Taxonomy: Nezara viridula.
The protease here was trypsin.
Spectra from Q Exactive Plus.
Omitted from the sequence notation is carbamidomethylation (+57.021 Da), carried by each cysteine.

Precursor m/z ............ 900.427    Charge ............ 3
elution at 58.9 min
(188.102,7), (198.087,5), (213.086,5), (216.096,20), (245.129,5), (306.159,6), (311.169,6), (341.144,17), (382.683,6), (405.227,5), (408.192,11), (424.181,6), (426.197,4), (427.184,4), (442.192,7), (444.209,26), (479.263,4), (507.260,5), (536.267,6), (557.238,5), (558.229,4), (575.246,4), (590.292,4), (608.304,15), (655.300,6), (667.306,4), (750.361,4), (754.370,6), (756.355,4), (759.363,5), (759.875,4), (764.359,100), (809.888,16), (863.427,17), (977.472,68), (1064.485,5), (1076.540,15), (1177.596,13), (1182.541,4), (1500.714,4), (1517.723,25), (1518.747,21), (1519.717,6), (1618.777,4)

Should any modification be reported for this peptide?
No, nothing to report.

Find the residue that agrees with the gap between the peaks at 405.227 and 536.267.
Here the gap is 131.040, a match for methionine (M) with its residue mass of 131.040.

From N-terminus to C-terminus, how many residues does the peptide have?
23 residues.

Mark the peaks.
y2 306.159; y3 405.227; y4 536.267; y5 667.306; y6 764.359; y6++ 382.683; y7 863.427; y8 977.472; y9 1076.540; y10 1177.596; y13 1517.723; y13++ 759.363; y14 1618.777; y14++ 809.888; b2 216.096; b4 444.209; b5 575.246; b10 1182.541; y13-H2O++ 750.361; b2-H2O 198.087; b3-H2O 311.169; b4-H2O 426.197; b4-NH3 427.184; b5-H2O 557.238; a2 188.102; int(PD) 213.086; int(PF) 245.129; int(PDQ) 341.144; int(PFY) 408.192; int(TPDQ) 442.192; int(PFYV) 507.260; int(PFYVT) 608.304; int(PDQTVN) 655.300

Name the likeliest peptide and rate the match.
NTIDMPFYVTPDQTVNVPMMVMR [0.99]

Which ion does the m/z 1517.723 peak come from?
Peak at m/z 1517.723, assigned y13: the last 13 residues (PDQTVNVPMMVMR), charge 1+.